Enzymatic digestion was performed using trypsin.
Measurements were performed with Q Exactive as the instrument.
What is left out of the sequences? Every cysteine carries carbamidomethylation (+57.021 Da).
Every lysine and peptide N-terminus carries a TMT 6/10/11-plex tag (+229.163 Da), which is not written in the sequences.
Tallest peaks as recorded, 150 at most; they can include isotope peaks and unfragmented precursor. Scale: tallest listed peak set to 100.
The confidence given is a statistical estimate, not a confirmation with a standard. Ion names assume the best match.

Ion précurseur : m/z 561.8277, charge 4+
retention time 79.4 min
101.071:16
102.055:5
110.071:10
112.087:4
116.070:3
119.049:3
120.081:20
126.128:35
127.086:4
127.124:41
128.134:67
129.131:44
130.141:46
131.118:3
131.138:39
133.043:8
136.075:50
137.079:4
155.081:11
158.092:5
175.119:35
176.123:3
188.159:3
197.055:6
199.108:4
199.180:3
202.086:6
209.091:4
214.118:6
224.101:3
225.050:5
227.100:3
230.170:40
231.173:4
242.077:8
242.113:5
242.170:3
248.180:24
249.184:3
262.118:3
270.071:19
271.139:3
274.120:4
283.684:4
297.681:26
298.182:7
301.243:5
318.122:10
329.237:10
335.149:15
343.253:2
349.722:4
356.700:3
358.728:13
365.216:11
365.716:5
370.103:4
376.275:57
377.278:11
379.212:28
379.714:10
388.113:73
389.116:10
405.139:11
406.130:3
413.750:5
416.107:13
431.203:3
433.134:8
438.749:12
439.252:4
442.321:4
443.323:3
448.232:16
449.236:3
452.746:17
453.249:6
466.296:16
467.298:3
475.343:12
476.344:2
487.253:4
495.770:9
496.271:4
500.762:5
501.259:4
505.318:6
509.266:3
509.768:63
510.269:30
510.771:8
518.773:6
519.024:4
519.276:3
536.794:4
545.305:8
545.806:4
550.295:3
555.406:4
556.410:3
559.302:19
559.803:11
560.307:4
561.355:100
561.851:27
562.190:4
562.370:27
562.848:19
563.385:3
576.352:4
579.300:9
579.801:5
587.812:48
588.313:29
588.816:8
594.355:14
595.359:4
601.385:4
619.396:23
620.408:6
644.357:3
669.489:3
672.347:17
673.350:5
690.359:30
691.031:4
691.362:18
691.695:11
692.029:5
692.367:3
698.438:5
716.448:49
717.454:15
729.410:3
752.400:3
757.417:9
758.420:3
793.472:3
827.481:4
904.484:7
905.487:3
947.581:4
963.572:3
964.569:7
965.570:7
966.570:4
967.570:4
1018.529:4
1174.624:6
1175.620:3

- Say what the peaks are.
  y1 376.275, y2 475.343, y4 619.396, y5 716.448, y5^2 358.728, b1 329.237, b2 466.296, b3 594.355, b3^2 297.681, b4 757.417, b4^2 379.212, b5 904.484, b5^2 452.746, b6 1018.529, b6^2 509.768, b7^2 559.302, b8 1174.624, b8^2 587.812, b9^2 644.357, y4-H2O 601.385, y5-H2O 698.438, y5-H2O^2 349.722, y6-NH3 827.481, y6-H2O^2 413.750, b6-H2O^2 500.762, b7-H2O^2 550.295, b8-NH3^2 579.300, a1 301.243, internal PG-CO 127.086, internal PG 155.081, internal NV 214.118, internal PGS-H2O 224.101, internal PGS 242.113, internal FN 262.118, internal NVG 271.139, Imm-Q 101.071, Imm-H 110.071, Imm-F 120.081, Imm-Y 136.075, intact tag 230.170, tag reporter 126.128, tag reporter 127.124, tag reporter 128.134, tag reporter 129.131, tag reporter 130.141, tag reporter 131.138, Imm-Y iso1 137.079, intact tag iso1 231.173, b3^2 iso1 298.182, y1 iso1 377.278, b4^2 iso1 379.714, b5^2 iso1 453.249, b2 iso1 467.298, y2 iso1 476.344, b6-H2O^2 iso1 501.259, b6^2 iso1 510.269, b6^2 iso2 510.771, b7^2 iso1 559.803, b7^2 iso2 560.307, b8-NH3^2 iso1 579.801, b8^2 iso1 588.313, b8^2 iso2 588.816, b3 iso1 595.359, y5 iso1 717.454, b4 iso1 758.420, b5 iso1 905.487, b8 iso1 1175.620

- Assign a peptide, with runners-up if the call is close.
  VHQYFNVGLIQPGSVK 0.99